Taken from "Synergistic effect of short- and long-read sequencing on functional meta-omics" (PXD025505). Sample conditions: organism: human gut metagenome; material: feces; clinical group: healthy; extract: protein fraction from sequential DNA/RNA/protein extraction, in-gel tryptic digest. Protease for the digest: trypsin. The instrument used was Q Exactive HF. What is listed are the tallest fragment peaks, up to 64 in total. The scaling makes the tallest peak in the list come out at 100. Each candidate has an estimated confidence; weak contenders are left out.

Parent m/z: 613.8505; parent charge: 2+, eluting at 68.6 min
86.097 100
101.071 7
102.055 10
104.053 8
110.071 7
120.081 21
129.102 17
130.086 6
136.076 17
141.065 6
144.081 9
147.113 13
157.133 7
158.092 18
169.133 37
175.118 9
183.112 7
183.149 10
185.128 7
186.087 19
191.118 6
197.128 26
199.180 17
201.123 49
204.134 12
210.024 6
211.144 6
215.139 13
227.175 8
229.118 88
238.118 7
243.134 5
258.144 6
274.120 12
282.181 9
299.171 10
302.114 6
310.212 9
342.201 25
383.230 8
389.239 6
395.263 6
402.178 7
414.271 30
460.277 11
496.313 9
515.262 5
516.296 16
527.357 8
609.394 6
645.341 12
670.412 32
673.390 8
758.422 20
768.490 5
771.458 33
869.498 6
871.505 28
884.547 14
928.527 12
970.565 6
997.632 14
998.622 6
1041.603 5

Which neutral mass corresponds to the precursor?
That works out to 1225.686 Da: (m/z − 1.00728) × 2.

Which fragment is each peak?
147.113 is y1 +K; 204.134 is y2 +G; 414.271 is y4 +PI; 527.357 is y5 +L; 768.490 is y7 +LQ; 928.527 is y8 +C[+57.0215]; 1041.603 is y9 +I; 186.087 is b2 +NA; 299.171 is b3 +I; 129.102 is y1-H2O; 130.086 is y1-NH3; 158.092 is a2; 402.178 is internal C[+57.0215]LQ; 515.262 is internal IC[+57.0215]LQ; 86.097 is L/I immonium; 101.071 is Q immonium

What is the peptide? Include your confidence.
NAIC[+57.0215]LQLPIGK
Estimated confidence: 99%

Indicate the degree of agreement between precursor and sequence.
By calculation the m/z is 613.8499, which means an error of +1.0 ppm.